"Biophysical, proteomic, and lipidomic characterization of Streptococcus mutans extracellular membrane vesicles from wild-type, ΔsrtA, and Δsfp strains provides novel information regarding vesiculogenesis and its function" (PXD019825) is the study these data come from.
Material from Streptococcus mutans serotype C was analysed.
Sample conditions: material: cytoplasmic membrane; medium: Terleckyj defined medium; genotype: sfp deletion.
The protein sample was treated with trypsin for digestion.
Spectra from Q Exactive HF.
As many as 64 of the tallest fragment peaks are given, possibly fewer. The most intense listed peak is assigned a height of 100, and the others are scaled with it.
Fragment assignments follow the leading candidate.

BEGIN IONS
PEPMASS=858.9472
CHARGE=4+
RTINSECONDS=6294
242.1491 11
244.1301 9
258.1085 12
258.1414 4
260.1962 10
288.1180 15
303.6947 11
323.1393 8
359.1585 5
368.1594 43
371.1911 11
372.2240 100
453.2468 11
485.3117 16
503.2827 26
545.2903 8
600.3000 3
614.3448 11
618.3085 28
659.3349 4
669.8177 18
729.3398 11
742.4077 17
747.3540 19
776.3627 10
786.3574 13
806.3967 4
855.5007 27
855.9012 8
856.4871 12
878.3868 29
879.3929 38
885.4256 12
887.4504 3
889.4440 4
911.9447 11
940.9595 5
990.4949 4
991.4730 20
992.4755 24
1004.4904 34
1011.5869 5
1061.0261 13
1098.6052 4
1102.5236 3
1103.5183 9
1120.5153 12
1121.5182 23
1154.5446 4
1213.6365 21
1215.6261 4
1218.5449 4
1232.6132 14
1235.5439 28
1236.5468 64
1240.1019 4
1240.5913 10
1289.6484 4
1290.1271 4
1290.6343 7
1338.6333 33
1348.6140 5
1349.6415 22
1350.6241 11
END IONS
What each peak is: 372.2240 (y3) | 485.3117 (y4) | 614.3448 (y5) | 742.4077 (y6) | 855.5007 (y7) | 1011.5869 (y9) | 1098.6052 (y10) | 1213.6365 (y11) | 244.1301 (b2) | 600.3000 (b6) | 786.3574 (b8) | 885.4256 (b9) | 1232.6132 (b12) | 911.9447 (b17++) | 1004.4904 (b19++) | 1061.0261 (b20++) | 1240.1019 (b24++) | 1289.6484 (b25++) | 258.1414 (y2-NH3) | 1102.5236 (b11-NH3) | 258.1085 (AAD internal) | 371.1911 (IQE internal)
Candidate peptides:
* KDPSTAADVFSLPHDQLGQLVDSGVIQEIPQK | 99%
Modifications: none
Chemical formula: C151H242N40O51
Calculated monoisotopic mass: 3431.7573 Da
Error: +0.7 ppm
Backbone bonds with an ion: 17 of 31
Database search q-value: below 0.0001
Source protein: Maltose/maltodextrin ABC transporter, sugar-binding protein MalX (malX, Q8DT28)
Species: Streptococcus mutans
Measured neutral mass: 3431.760 Da
Order taken from the database: K1-D2, P3-A6, A7-D8, F10-L12, P13-L17, G18-Q19, P30-K32
Apparently also in the isolation window: TADLPAGRDETTSFVLVDPLPSGYQFNPEATK/4 at m/z 859.93, with 288.1180 (b3) | 545.2903 (y5) | 659.3349 (y6) | 1154.5446 (y10) | 1338.6333 (y12)